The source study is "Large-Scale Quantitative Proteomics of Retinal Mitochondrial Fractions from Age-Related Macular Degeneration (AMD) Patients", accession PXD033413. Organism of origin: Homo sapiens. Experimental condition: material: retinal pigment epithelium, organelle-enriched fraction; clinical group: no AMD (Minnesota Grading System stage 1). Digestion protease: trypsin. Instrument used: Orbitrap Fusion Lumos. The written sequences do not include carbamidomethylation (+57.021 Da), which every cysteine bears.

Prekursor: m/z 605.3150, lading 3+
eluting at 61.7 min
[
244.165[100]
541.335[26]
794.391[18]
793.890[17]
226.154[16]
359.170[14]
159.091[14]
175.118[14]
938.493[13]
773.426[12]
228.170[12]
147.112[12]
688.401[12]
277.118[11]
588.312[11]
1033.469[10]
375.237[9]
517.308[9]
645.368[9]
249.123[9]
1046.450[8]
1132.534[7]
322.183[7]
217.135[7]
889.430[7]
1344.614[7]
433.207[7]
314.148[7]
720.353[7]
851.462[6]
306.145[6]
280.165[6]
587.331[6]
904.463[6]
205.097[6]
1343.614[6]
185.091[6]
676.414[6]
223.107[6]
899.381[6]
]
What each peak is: 147.112 [y(1)]; 185.091 [internal PS]; 226.154 [y(2)-H2O]; 228.170 [b(2)]; 244.165 [y(2)]; 249.123 [internal FE-CO]; 277.118 [internal FE]; 375.237 [b(3)]; 541.335 [y(5)]; 688.401 [y(6)]; 720.353 [y(12)++]; 793.890 [y(13)++]; 794.391 [y(13)++ iso1]; 851.462 [y(7)]; 938.493 [y(8)]
Sequences that fit:
* VKFEEDKSYFPSIPK, 99%
PTMs: none | Chemical formula: C86H128N18O25 | Monoisotopic mass: 1812.9298 Da | Precursor mass error: -3.7 ppm | Matched intensity: 57% | Bonds covered: 8 of 14 | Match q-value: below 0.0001 | From protein: Unconventional myosin-VIIa (MYO7A, Q13402) | Protein positions: 2044-2058 | Organism: Homo sapiens | Residues the ladder does not order: V1-K2, E4-K7, P11-I13